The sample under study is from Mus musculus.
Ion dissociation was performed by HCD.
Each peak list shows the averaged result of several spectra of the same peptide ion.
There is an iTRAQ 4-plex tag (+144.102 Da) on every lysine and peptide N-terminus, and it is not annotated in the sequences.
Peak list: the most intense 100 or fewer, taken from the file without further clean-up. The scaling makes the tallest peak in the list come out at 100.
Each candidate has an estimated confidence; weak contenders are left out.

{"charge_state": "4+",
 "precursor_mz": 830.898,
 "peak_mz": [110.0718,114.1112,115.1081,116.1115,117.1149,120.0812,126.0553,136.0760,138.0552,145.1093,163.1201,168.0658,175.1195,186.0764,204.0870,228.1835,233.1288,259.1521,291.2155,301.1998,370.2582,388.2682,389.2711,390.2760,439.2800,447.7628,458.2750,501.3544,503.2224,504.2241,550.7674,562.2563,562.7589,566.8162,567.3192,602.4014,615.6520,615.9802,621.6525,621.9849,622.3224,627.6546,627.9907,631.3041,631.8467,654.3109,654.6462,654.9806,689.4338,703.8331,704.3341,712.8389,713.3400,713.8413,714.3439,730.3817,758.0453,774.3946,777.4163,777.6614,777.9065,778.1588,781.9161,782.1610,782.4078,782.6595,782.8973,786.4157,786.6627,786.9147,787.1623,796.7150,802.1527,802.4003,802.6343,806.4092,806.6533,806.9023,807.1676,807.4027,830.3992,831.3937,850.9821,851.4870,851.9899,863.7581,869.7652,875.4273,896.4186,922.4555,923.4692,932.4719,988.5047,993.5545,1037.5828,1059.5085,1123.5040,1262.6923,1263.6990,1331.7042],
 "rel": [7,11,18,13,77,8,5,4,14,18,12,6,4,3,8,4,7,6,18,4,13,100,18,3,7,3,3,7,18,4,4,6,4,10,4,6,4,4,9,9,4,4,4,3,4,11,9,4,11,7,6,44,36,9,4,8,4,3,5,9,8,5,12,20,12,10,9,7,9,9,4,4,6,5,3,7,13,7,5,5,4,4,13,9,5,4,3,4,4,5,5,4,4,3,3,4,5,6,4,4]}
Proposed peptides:
- NEDGTWPRGPST[Phospho]PKS[Phospho]PGASNFSTLPK [0.85]
- NEDGTWPRGPS[Phospho]TPKS[Phospho]PGASNFSTLPK [0.10]
PTMs: phosphorylation on T12 and phosphorylation on S15; Chemical formula: C131[13C]9H220N37[15N]3O49P2; Monoisotopic mass: 3319.5641 Da; Intensity explained: 56%; Bond coverage: 11 of 25; Species: Mus musculus; Order not shown by the fragments: E2-D3, G4-R8, G9-K14, P16-A18, S19-F21
Assignments (best match):
* 114.1112 = tag reporter
* 115.1081 = tag reporter
* 116.1115 = tag reporter
* 117.1149 = tag reporter
* 120.0812 = imm F
* 145.1093 = whole tag
* 259.1521 = b1
* 291.2155 = y1
* 370.2582 = y2-18
* 388.2682 = y2
* 389.2711 = y2 isotope
* 390.2760 = y2 2nd isotope
* 501.3544 = y3
* 503.2224 = b3
* 504.2241 = b3 isotope
* 550.7674 = b8(2+)
* 602.4014 = y4
* 631.3041 = b14(3+)
* 631.8467 = y11(2+)
* 689.4338 = y5
* 712.8389 = b12-98(2+)
* 713.3400 = b12-98(2+) isotope
* 713.8413 = b12-98(2+) 2nd isotope
* 714.3439 = b12-98(2+) 3rd isotope
* 806.4092 = precursor-98(4+)
* 806.6533 = precursor-98(4+) isotope
* 806.9023 = precursor-98(4+) 2nd isotope
* 850.9821 = y14-98(2+)
* 851.4870 = y14-98(2+) isotope
* 851.9899 = y14-98(2+) 2nd isotope
* 1037.5828 = y8
* 1262.6923 = y11
* 1263.6990 = y11 isotope
* 1331.7042 = y12-98